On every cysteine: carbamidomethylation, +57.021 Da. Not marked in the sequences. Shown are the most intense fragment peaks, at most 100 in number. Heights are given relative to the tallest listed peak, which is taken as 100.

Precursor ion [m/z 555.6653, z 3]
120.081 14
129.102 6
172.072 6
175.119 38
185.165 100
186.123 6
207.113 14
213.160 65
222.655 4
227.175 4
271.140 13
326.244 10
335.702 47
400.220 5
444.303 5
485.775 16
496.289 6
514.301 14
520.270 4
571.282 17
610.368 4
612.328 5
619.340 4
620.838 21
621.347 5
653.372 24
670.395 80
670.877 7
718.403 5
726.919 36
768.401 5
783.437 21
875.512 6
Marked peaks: y1 +R = 175.12, y3 +IR = 444.30, y3(2+) = 222.66, y5 +PE = 670.40, y5(2+) = 335.70, y8(2+) +GKD = 485.78, y11(2+) +GNV = 620.84, y13(2+) +LV = 726.92, b2 +VI = 213.16, b3 +L = 326.24, y5-NH3 = 653.37, y6-NH3 = 768.40, y11-NH3(2+) = 612.33, y13-NH3(2+) = 718.40, a2 = 185.17, internal-GN = 172.07, internal-GK = 186.12, internal-IL = 227.18, internal-VGN = 271.14, internal-VGKD = 400.22, internal-PEIR = 496.29
Matches:
* VILVGNVGKDPEIRR - confident, 99%
Mods: none | Elemental formula: C73H129N23O21 | Calculated monoisotopic mass: 1663.9733 Da | Backbone bonds with an ion: 7 of 14 | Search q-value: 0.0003 | Precursor neutral mass: 1663.974 Da

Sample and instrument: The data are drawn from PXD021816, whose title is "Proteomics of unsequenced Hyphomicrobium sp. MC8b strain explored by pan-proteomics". Sample origin: Hyphomicrobium sp. MC8b. Conditions of this sample: strain: MC8b; material: cells; medium: mineral minimal medium; time: exponential phase; genome: PRJEB40967. Peptides were produced with trypsin as the protease. The instrument used was Q Exactive HF.